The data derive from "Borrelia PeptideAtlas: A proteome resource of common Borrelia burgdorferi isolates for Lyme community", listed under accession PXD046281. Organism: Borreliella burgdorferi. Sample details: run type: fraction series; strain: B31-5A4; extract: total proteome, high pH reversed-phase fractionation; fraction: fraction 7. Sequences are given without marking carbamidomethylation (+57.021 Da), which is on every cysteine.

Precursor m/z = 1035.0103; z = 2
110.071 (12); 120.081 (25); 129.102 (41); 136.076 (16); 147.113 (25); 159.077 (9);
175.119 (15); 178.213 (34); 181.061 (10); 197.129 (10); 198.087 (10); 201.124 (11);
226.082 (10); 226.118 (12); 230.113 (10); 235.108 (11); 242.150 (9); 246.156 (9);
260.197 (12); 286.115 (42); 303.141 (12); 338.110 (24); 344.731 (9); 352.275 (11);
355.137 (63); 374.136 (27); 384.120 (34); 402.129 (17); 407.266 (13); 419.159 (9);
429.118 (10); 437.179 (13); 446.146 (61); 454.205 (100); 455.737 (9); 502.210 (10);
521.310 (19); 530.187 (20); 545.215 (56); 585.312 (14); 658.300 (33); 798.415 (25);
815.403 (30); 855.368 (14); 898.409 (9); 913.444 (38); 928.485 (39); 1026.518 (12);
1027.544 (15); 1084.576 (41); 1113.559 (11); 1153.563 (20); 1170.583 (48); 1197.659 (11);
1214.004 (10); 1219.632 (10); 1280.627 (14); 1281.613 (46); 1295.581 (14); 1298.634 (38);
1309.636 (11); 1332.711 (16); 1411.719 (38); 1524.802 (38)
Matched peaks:
| m/z | ion |
|---|---|
| 147.11 | y1 |
| 260.20 | y2 |
| 407.27 | y3 |
| 521.31 | y4 |
| 798.42 | y6 |
| 913.44 | y7 |
| 1026.52 | y8 |
| 1113.56 | y9 |
| 1170.58 | y10 |
| 1298.63 | y11 |
| 1411.72 | y12 |
| 1524.80 | y13 |
| 129.10 | y1-H2O |
| 1153.56 | y10-NH3 |
| 1280.63 | y11-H2O |
| 1281.61 | y11-NH3 |
| 201.12 | internal-SI |
| 242.15 | internal-IQ |
| 120.08 | F immonium |
| 136.08 | Y immonium |
Sequences that fit: {"(ac)-N(deam)QCVLIQGSIDNYNFLK": 0.75, "(ac)-NQ(deam)CVLIQGSIDNYNFLK": 0.15}
Too few site-determining ions to place the modification firmly.
Precursor neutral mass: 2068.006 Da